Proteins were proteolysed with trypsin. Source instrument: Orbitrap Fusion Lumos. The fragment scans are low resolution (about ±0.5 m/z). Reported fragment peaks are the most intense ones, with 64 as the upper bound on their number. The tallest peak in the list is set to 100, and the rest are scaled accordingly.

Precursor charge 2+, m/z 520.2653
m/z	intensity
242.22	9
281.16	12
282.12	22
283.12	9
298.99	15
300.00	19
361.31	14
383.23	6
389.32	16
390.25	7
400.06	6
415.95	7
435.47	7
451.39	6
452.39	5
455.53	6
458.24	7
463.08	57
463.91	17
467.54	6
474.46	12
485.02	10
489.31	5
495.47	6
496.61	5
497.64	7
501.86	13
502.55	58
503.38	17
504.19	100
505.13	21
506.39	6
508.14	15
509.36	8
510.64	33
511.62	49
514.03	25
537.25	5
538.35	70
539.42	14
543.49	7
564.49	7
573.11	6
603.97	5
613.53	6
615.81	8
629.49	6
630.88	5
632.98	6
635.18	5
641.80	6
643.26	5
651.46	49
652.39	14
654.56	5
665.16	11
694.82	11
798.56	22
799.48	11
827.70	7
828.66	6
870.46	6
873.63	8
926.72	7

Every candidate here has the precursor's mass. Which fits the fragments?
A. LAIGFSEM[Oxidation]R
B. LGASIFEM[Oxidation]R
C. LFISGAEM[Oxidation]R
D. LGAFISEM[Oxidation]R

Option D, LGAFISEM[Oxidation]R.

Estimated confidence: 99%
Identified fragments: {"451.39": "y3", "538.35": "y4", "651.46": "y5", "798.56": "y6", "435.47": "y7^2+", "242.22": "b3", "389.32": "b4", "502.55": "b5", "361.31": "a4", "474.46": "a5", "511.62": "precursor-18^2+", "503.38": "b5 M+1", "539.42": "y4 M+1", "652.39": "y5 M+1", "799.48": "y6 M+1"}